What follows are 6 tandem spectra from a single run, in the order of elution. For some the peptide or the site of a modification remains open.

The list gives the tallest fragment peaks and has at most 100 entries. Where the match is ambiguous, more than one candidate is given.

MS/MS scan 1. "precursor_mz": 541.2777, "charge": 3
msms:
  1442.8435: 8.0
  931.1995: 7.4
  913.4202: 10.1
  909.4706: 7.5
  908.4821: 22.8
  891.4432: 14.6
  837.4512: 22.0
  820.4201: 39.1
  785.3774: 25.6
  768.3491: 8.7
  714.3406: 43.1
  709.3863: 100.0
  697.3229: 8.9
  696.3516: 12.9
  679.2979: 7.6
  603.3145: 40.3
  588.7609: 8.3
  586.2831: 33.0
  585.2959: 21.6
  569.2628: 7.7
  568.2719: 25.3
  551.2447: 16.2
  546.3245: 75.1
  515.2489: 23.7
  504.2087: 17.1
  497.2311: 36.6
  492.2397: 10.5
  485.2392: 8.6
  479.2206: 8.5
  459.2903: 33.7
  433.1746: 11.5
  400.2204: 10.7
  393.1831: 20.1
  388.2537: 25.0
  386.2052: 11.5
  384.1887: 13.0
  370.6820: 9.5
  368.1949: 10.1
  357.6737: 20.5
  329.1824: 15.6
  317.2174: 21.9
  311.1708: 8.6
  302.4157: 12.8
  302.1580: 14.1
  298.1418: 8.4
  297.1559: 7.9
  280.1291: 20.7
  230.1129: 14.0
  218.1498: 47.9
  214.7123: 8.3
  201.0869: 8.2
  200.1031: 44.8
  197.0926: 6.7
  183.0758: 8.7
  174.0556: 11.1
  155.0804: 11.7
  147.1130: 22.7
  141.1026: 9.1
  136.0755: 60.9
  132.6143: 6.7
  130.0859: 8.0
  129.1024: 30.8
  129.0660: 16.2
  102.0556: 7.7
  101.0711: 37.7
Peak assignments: 147.1130 [y1+], 218.1498 [y2+], 317.2174 [y3+], 388.2537 [y4+], 459.2903 [y5+], 546.3245 [y6+], 709.3863 [y7+], 837.4512 [y8+], 908.4821 [y9+], 386.2052 [b3+], 515.2489 [b4+], 586.2831 [b5+], 714.3406 [b6+], 357.6737 [b6++], 785.3774 [b7+], 129.1024 [y1-H2O+], 130.0859 [y1-NH3+], 820.4201 [y8-NH3+], 297.1559 [b2-H2O+], 298.1418 [b2-NH3+], 368.1949 [b3-H2O+], 497.2311 [b4-H2O+], 568.2719 [b5-H2O+], 768.3491 [b7-NH3+], 384.1887 [b7-H2O++], 102.0556 [a1+], 183.0758 [internal-AE-H2O], 200.1031 [internal-AQ], 201.0869 [internal-AE], 230.1129 [internal-SAA], 329.1824 [internal-SAAV], 101.0711 [Q immonium], 136.0755 [Y immonium]
Best candidate: EK[Carbamidomethyl]AEAQAQYSAAVAK, low; [Carbamidomethyl]-EKAEAQAQYSAAVAK, very low
Positional isomers that this scan does not fully resolve.

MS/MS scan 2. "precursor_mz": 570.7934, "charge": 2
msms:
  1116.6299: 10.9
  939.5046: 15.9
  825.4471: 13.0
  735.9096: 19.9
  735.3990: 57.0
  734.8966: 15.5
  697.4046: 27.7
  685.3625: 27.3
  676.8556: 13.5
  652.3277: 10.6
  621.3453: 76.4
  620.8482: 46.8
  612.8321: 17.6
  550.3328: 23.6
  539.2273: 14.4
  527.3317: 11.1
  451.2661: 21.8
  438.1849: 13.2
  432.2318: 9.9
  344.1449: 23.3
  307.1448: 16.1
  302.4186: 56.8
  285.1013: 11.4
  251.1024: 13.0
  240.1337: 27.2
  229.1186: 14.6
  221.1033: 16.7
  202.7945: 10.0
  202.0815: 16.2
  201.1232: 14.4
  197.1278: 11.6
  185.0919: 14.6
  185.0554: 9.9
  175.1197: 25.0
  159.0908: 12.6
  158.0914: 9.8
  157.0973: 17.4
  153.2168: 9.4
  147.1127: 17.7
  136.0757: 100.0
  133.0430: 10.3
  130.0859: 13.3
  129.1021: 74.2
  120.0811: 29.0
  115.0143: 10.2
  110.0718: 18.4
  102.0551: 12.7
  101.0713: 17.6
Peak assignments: 175.1197 [y1+], 451.2661 [y3+], 550.3328 [y4+], 697.4046 [y5+], 825.4471 [y6+], 939.5046 [y7+], 202.0815 [b2+], 158.0914 [y1-NH3+], 185.0554 [b2-NH3+], 101.0713 [Q immonium], 120.0811 [F immonium], 136.0757 [Y immonium]
Best candidate: SNNQFVLYR, high
Share of listed intensity explained: 29%

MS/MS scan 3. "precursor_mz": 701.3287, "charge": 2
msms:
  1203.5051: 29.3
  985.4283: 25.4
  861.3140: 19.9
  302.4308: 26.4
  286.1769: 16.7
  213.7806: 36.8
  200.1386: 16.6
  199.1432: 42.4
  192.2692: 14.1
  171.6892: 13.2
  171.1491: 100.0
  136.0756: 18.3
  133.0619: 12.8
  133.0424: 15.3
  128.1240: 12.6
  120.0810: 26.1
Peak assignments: 133.0619 [y1+], 985.4283 [y8+], 1203.5051 [y10+], 199.1432 [b2+], 286.1769 [b3+], 171.1491 [a2+], 120.0810 [F immonium]
Best candidate: VVSMDENFHPLN, medium

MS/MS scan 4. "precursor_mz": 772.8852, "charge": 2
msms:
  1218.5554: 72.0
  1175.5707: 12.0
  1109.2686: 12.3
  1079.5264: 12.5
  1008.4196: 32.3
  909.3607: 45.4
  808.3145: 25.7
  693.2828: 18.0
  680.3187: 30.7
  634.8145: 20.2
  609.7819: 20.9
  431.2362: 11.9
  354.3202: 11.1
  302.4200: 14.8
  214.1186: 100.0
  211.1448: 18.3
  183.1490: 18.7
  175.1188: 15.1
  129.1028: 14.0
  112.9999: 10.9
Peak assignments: 693.2828 [y5+], 808.3145 [y6+], 909.3607 [y7+], 1008.4196 [y8+], 1218.5554 [y10+], 609.7819 [y10++], 214.1186 [b2+], 129.1028 [y1-H2O+], 183.1490 [internal-IP-CO], 211.1448 [internal-IP]
Best candidate: VNIPLVTN[Deamidated]EEC[Carbamidomethyl]QK, high
Share of listed intensity explained: 71%

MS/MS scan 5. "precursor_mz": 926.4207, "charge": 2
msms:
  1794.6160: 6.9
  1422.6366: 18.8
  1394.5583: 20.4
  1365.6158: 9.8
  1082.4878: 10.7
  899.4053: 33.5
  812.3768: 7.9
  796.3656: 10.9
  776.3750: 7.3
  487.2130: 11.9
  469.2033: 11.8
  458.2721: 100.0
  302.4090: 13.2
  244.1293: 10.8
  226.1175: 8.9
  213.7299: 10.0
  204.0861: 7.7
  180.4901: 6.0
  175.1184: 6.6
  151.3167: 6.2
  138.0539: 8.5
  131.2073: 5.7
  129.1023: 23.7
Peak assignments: 175.1184 [y1+], 458.2721 [y4+], 1082.4878 [y9+], 1365.6158 [y11+], 1422.6366 [y12+], 487.2130 [b5+], 1394.5583 [b12+], 469.2033 [b5-H2O+], 244.1293 [internal-DK]
Best candidate: DADKGPWC[Carbamidomethyl]FTTDPSVR, fairly high
Share of listed intensity explained: 56%

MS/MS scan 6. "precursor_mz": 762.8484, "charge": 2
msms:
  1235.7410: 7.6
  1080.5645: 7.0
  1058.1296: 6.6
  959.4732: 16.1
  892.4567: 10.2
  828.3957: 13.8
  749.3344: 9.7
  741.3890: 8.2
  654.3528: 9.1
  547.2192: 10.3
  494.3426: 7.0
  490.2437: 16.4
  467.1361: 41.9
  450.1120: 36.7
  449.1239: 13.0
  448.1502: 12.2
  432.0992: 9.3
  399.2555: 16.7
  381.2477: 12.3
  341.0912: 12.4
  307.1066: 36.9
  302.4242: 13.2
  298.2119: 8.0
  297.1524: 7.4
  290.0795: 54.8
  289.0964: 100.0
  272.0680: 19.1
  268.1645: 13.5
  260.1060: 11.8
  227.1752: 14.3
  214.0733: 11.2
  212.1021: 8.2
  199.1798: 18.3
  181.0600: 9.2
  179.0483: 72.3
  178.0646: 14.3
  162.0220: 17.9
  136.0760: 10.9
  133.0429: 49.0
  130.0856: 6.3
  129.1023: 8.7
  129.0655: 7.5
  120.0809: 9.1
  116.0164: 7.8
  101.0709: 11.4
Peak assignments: 179.0483 [y1+], 307.1066 [y2+], 467.1361 [y3+], 227.1752 [b2+], 298.2119 [b3+], 399.2555 [b4+], 289.0964 [y2-H2O+], 290.0795 [y2-NH3+], 449.1239 [y3-H2O+], 450.1120 [y3-NH3+], 381.2477 [b4-H2O+], 741.3890 [b7-H2O+], 199.1798 [a2+], 260.1060 [internal-VC[Carbamidomethyl]], 448.1502 [internal-C[Carbamidomethyl]SAE], 101.0709 [Q immonium], 133.0429 [C(cam) immonium]
Best candidate: LLATLC[Carbamidomethyl]SAEVC[Carbamidomethyl]QC[Carbamidomethyl], high
Share of listed intensity explained: 63%

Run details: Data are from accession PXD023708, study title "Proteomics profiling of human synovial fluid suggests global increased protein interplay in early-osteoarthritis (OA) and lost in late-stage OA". organism=Homo sapiens. Hyaluronidase treatment, MARS Hu7 depletion, reduction/alkylation, ethanol precipitation, trypsin digestion, 30 kDa filter and C18 cleanup, iRT spike-in; EASY-nLC 1000 nano C18 125 min gradient on Q Exactive HF-X, DIA and DDA. Sample conditions: material: synovial fluid; clinical group: knee osteoarthritis. For digestion, trypsin was used. The instrument in this experiment was Q Exactive HF-X; ions were fragmented by HCD.